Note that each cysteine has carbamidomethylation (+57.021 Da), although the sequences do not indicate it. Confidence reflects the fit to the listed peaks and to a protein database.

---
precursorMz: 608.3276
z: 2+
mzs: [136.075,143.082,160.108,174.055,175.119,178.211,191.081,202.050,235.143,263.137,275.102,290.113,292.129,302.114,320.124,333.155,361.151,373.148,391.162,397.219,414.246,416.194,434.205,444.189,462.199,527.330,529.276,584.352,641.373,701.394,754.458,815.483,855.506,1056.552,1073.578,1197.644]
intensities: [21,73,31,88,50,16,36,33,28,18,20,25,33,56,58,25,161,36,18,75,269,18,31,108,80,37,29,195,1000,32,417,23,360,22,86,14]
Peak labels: 175.119: y1 +R; 414.246: y4 +PAA; 527.330: y5 +L; 584.352: y6 +G; 641.373: y7 +G; 754.458: y8 +L; 855.506: y9 +T; 1073.578: y10 +W[Dioxidation]; 143.082: b2 +AA; 361.151: b3 +W[Dioxidation]; 462.199: b4 +T; 397.219: y4-NH3; 1056.552: y10-NH3; 444.189: b4-H2O; 333.155: a3; 434.205: a4; 290.113: internal AW[Dioxidation]; 292.129: internal W[Dioxidation]T-CO; 302.114: internal W[Dioxidation]T-H2O; 320.124: internal W[Dioxidation]T; 373.148: internal AW[Dioxidation]T-H2O; 391.162: internal AW[Dioxidation]T
Best match: AAW[Dioxidation]TLGGLPAAR (90%)
PTMs: dioxidation on W3; Chemical formula: C54H86N16O16; Theoretical neutral mass: 1214.6408 Da; Error: -0.1 ppm; Share of listed intensity explained: 89%; Stretches of unproven order: P9-A11

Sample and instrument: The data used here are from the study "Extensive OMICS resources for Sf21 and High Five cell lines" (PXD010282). Species listed for the study: Spodoptera frugiperda and Trichoplusia ni. The sample: strain: High Five; material: cells; extract: tryptic peptides, high pH reversed-phase prefractionated; method: MaxQuant Andromeda peak list, HCD FTMS. Proteolytic enzyme: trypsin. Fragments with a clear isotope pattern were recalculated as singly charged ions.